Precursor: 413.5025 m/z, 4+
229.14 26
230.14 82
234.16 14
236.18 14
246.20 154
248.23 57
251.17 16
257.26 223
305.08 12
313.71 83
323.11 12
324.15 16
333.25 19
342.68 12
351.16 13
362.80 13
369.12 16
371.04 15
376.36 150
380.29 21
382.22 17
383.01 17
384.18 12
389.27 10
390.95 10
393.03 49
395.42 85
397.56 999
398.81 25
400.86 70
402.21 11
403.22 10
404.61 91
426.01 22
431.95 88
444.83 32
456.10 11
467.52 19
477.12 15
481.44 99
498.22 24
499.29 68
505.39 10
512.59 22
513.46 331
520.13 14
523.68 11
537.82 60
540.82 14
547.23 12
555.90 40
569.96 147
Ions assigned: {"376.36": "y1 +K[+229.1629]", "257.26": "y2++ +H", "313.71": "y3++ +I", "499.29": "b2 +[+229.1629]-RI", "444.83": "b5++ +LM[+15.9949]E", "569.96": "b7++ +HI", "481.44": "b2-H2O", "513.46": "y2 or b6++"}
Call: [+229.1629]-RILM[+15.9949]EHIHK[+229.1629]
Confidence in the match: high, 99%
Modifications: a TMT 6/10/11-plex tag on the N-terminus, oxidation on M4 and a TMT 6/10/11-plex tag on K9; Theoretical neutral mass: 1649.9805 Da; Share of listed intensity explained: 33%; Bonds covered: 5 of 8; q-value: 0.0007; Protein: Large ribosomal subunit protein eL19 (RPL19, P84098); Taxon: Homo sapiens; Order not fixed by the main ion series: R1-I2, L3-E5

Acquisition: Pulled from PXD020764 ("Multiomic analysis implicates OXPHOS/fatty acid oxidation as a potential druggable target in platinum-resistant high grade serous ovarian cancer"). The sample material stems from Homo sapiens. Sample details: material: cells; health: high grade serous ovarian cancer; extract: acetyl-lysine peptide enrichment (acetylome); multiplexed conditions: cell line pairs (platinum-sensitive and resistant), carboplatin 8 h, 24 h or vehicle, plus bridge channel. The peptides result from digestion with trypsin. Fragment spectra were generated by CID and measured on Orbitrap Fusion. Fragment masses are of low resolution, good to about 0.5 m/z.